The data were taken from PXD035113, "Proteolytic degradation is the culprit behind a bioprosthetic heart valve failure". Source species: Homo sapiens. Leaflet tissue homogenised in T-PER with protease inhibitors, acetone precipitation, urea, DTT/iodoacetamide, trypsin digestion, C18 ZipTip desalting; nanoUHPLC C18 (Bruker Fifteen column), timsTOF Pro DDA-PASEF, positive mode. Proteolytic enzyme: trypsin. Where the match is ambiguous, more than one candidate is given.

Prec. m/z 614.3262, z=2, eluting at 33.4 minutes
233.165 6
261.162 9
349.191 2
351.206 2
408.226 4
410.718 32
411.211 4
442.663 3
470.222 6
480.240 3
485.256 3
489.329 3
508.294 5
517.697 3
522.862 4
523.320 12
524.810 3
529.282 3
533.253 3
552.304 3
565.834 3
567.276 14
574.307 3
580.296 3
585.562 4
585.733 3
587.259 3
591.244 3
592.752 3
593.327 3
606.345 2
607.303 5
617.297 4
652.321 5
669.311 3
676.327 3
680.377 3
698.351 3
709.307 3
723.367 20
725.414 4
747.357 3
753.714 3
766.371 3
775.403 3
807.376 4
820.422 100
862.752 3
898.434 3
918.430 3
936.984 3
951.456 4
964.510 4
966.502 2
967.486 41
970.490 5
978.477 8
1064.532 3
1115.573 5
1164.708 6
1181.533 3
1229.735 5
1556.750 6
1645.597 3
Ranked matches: {"IFFPGVSEFGK": "almost certain"}
Chemical formula: C61H86N12O15 | Calculated mass: 1226.6336 Da | Precursor mass error: +3.5 ppm | Explained intensity: 56% | Backbone bonds with an ion: 6 of 10 | Protein: Cholinesterase (BCHE, P06276) | Protein's organism: Homo sapiens
Labelled peaks: y3 +FGK = 351.206; y4 +E = 480.240; y5 +S = 567.276; y7 +GV = 723.367; y8 +P = 820.422; y8 2+ = 410.718; y9 +F = 967.486; b2 +IF = 261.162; b3 +F = 408.226; a2 = 233.165; internal PGVSE = 470.222; internal PGVSEF = 617.297